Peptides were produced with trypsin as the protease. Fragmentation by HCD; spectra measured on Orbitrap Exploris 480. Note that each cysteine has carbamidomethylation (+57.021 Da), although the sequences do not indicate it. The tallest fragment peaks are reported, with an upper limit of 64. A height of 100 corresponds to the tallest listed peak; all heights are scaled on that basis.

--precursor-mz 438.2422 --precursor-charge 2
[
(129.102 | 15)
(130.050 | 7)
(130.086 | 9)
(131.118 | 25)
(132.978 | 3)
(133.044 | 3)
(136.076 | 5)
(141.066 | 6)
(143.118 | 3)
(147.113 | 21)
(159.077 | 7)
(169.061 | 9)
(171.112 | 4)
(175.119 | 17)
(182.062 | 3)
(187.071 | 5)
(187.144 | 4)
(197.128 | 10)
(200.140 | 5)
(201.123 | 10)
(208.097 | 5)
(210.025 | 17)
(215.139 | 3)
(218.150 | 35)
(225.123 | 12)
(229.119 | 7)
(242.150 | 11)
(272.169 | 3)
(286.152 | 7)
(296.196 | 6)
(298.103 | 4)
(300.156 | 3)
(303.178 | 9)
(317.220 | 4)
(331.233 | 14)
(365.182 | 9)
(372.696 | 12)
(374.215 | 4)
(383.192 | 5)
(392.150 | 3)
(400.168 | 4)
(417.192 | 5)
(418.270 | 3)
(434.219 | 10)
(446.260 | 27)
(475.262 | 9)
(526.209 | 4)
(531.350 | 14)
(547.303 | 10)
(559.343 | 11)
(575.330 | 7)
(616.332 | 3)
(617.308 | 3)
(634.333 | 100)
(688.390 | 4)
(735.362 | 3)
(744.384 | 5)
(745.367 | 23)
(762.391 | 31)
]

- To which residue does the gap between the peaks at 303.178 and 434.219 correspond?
  The gap comes to 131.041. The residue that fits is methionine (M), residue mass 131.040.

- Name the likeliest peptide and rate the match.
  IQSLMQR (near certain, 99%)

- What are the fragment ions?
  y1 (175.119); y2 (303.178); y3 (434.219); y4 (547.303); y5 (634.333); y6 (762.391); b2 (242.150); y2-17 (286.152); y3-17 (417.192); y5-17 (617.308); y6-18 (744.384); y6-17 (745.367); y6-18^2 (372.696); b2-17 (225.123); internal SL (201.123)